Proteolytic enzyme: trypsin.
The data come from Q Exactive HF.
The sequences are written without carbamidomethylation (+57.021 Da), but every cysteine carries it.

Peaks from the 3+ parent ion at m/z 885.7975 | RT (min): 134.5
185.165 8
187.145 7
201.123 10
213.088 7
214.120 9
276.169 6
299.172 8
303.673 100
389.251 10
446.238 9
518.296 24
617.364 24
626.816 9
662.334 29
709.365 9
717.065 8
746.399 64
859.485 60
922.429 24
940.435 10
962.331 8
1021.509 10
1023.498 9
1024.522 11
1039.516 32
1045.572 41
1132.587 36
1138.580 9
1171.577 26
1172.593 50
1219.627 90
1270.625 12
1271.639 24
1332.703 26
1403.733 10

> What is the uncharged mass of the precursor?
It comes to 2654.371 Da, via (m/z − 1.00728) × 3.

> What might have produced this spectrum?
TSGGLHGVGSSVVNALSSWLEVEITR (0.99)

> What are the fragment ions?
| m/z | ion |
|---|---|
| 276.169 | y2 |
| 389.251 | y3 |
| 518.296 | y4 |
| 617.364 | y5 |
| 746.399 | y6 |
| 859.485 | y7 |
| 1045.572 | y8 |
| 1132.587 | y9 |
| 1219.627 | y10 |
| 1332.703 | y11 |
| 1403.733 | y12 |
| 709.365 | b8 |
| 940.435 | b11 |
| 1039.516 | b12 |
| 1138.580 | b13 |
| 626.816 | b14++ |
| 662.334 | b15++ |
| 922.429 | b11-H2O |
| 1021.509 | b12-H2O |
| 201.123 | LS internal |
| 214.120 | VN internal |
| 299.172 | NAL internal |

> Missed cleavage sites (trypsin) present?
Zero.

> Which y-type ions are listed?
y2, y3, y4, y5, y6, y7, y8, y9, y10, y11 and y12.

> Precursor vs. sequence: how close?
Using the theoretical m/z of 885.7961, one obtains an error of +1.6 ppm.

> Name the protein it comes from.
DNA topoisomerase 4 subunit B (parE, A0AAX1K4A9), residues 115 to 140.